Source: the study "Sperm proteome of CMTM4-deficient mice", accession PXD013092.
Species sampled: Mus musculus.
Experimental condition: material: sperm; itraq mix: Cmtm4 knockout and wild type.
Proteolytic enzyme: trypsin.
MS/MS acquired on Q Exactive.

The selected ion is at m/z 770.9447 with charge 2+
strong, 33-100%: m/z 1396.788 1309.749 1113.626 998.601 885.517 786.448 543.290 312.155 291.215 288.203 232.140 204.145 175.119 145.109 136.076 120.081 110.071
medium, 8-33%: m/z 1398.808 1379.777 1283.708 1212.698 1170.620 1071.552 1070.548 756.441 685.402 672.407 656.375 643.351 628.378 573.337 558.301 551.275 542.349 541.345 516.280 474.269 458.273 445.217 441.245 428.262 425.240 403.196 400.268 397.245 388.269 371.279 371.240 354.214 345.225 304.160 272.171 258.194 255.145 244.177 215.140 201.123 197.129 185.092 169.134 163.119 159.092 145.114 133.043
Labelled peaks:
- y1, 175.12
- y3, 371.24
- y4, 458.27
- y6, 628.38
- y7, 685.40
- y8, 786.45
- y9, 885.52
- y10, 998.60
- y11, 1113.63
- y12, 1212.70
- y13, 1309.75
- b1, 232.14
- b3, 428.26
- b4, 543.29
- b5, 656.38
- y3-NH3, 354.21
- y4-NH3, 441.25
- a1, 204.15
- a3, 400.27
- internal PV-CO, 169.13
- internal SP, 185.09
- internal PV, 197.13
- internal VT, 201.12
- internal PVD, 312.16
- internal ISPV, 397.25
- internal PVDI, 425.24
- cleaved tag, 145.11
Putative peptide: [iTRAQ4plex]-SPVDIVTGGISPVR
Conf.: very high, 99%
Modified residues: an iTRAQ 4-plex tag on the N-terminus; Formula: C65[13C]3H117N18[15N]O21; Theoretical neutral mass: 1539.8742 Da; Share of listed intensity explained: 58%; Bond coverage: 11 of 13; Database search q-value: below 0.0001; Order not shown by the fragments: G9-I10, P12-V13